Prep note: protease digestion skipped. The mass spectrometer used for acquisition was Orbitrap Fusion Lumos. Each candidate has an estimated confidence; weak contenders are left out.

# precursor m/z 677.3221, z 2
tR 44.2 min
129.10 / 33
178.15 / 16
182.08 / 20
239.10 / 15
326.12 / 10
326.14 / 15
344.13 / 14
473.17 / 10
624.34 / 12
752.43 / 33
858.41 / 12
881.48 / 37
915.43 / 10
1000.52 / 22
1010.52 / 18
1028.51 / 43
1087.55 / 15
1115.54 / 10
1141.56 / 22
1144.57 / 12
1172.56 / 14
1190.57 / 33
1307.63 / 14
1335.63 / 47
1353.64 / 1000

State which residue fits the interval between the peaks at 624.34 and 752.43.
The gap is 128.09, which matches lysine (K), residue mass 128.09.

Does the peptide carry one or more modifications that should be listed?
Yes, list cyclisation to pyroglutamate on the N-terminus.

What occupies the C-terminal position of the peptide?
That is tyrosine (Y).

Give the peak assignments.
[(182.08, "y1 +Y"), (239.10, "y2 +G"), (326.14, "y3 +S"), (624.34, "y6 +KGI"), (752.43, "y7 +K"), (881.48, "y8 +E"), (1010.52, "y9 +E"), (1141.56, "y10 +M"), (344.13, "b3 +[Gln->pyro-Glu]-QTM"), (473.17, "b4 +E"), (858.41, "b7 +EKK"), (915.43, "b8 +G"), (1028.51, "b9 +I"), (1115.54, "b10 +S"), (1172.56, "b11 +G"), (326.12, "b3-H2O"), (1000.52, "a9"), (1087.55, "a10"), (1144.57, "a11"), (1353.64, "precursor")]

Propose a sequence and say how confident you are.
[Gln->pyro-Glu]-QTMEEKKGISGY
ID confidence: confident